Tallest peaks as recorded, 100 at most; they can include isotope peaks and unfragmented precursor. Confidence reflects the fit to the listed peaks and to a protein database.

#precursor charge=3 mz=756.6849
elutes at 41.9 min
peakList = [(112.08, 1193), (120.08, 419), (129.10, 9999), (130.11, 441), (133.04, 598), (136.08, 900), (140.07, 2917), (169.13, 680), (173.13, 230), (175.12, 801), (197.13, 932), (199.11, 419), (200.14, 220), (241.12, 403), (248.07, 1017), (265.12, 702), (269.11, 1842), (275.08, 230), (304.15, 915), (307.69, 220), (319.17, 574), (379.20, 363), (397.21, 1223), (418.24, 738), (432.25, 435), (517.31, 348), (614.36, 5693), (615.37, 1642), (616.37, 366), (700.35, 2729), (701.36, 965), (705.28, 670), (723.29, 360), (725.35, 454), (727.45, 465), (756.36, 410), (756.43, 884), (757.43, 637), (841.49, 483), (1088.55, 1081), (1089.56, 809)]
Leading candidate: EYC(+57.02)RNPC(+57.02)TVSC(+57.02)NIPVVSGR
Confidence in the match: firm
PTMs: carbamidomethylation on C3, carbamidomethylation on C7 and carbamidomethylation on C11
Calculated monoisotopic mass: 2267.0245 Da
Mass error: +3.7 ppm
Share of listed intensity explained: 35%
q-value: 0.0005
Source protein: Fibrinogen beta chain (FGB, F6PH38)
Assignments:
immonium C(cam): 133.04
immonium Y: 136.08
y1: 175.12
a2: 265.12
y6++: 307.69
y3: 319.17
y4: 418.24
y5: 517.31
y6: 614.36
y6 13C: 615.37
y6 13C2: 616.37
b5-H2O: 705.28
b5: 723.29
y7: 727.45
y8: 841.49
y10: 1088.55
y10 13C: 1089.56

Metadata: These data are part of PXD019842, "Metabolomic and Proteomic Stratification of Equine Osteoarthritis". Source species: Equus caballus. Digested with trypsin. Acquired on Q Exactive.